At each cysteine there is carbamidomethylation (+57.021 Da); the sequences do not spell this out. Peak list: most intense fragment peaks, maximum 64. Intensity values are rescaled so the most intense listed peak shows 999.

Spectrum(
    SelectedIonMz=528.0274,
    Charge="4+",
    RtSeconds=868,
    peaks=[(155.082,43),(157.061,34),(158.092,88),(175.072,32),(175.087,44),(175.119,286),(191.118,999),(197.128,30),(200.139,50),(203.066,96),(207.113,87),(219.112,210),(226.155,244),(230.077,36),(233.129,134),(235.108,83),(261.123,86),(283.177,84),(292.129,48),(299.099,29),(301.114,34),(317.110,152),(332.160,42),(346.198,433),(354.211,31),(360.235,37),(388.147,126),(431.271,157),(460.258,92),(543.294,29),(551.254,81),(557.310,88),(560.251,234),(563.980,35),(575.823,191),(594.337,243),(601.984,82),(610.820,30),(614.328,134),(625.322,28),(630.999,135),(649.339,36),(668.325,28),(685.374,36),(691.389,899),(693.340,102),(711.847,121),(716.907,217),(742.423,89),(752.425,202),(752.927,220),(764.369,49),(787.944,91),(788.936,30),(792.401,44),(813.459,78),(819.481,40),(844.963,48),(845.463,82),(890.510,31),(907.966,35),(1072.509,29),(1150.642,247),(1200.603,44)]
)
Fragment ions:
| m/z | ion |
|---|---|
| 175.119 | y1 +R |
| 360.235 | y3 +GK |
| 431.271 | y4 +A |
| 594.337 | y5 +Y |
| 691.389 | y6 +P |
| 346.198 | y6 2+ |
| 819.481 | y7 +K |
| 890.510 | y8 +A |
| 1150.642 | y10 +PY |
| 575.823 | y10 2+ |
| 716.907 | y13 2+ +GPK |
| 752.425 | y14 2+ +A |
| 787.944 | y15 2+ +A |
| 844.963 | y16 2+ +N |
| 601.984 | y17 3+ +D |
| 630.999 | y18 3+ +S |
| 219.112 | b2 +AF |
| 158.092 | y1-NH3 |
| 191.118 | a2 |
| 155.082 | internal GP |
| 175.072 | internal SD-CO |
| 200.139 | internal AK |
| 203.066 | internal SD |
| 207.113 | internal FS-CO |
| 226.155 | internal PK |
| 230.077 | internal DN |
| 233.129 | internal PY-CO |
| 235.108 | internal FS |
| 261.123 | internal PY |
| 283.177 | internal GPK |
| 292.129 | internal YAG |
| 299.099 | internal SDN-H2O |
| 301.114 | internal DNA |
| 317.110 | internal SDN |
| 332.160 | internal PYA |
| 354.211 | internal AGPK |
| 388.147 | internal SDNA |
| 460.258 | internal KPYA |
| 557.310 | internal PKPYA |
| 752.927 | y14 2+ iso1 |
| 845.463 | y16 2+ iso1 |
Best hit: AFSDNAAGPKPYAKPYAGKR, 0.99
Modifications: none | Theoretical neutral mass: 2108.0803 Da | Precursor mass error: +0.1 ppm | Share of listed intensity explained: 82% | Bond coverage: 14 of 19 | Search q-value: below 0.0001 | Neutral mass: 2108.080 Da | Order not fixed by the main ion series: A1-F2, G8-K10, P11-Y12, G18-K19

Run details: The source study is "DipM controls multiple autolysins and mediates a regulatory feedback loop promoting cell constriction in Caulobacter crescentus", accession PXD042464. The sample was prepared from Caulobacter vibrioides. Sample details: strain: NA1000 derivative; material: cells; extract: anti-FLAG co-immunoprecipitation after formaldehyde crosslinking. Protein digestion was performed with trypsin. How were the spectra acquired? On Q Exactive Plus, using HCD.